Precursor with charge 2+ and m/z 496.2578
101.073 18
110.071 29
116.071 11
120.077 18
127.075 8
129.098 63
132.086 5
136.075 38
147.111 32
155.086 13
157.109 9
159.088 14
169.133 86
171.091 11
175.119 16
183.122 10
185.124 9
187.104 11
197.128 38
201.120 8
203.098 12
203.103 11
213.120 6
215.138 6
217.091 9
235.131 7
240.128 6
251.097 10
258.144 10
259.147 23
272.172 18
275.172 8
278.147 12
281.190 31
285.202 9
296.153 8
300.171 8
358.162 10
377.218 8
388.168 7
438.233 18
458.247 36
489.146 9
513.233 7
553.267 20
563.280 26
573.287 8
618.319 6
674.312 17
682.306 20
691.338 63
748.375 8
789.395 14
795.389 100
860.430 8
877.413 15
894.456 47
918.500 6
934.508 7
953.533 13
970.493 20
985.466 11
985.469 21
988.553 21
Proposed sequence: PVLEDYQK
Probability: 99%
Modifications: none; Explained intensity: 37%; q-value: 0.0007
Marked peaks:
147.111	y1
275.172	y2
438.233	y3
553.267	y4
682.306	y5
795.389	y6
894.456	y7
197.128	b2
258.144	y2-NH3
877.413	y7-NH3
169.133	a2
358.162	internal LED
136.075	imm Y

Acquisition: The digestion used trypsin.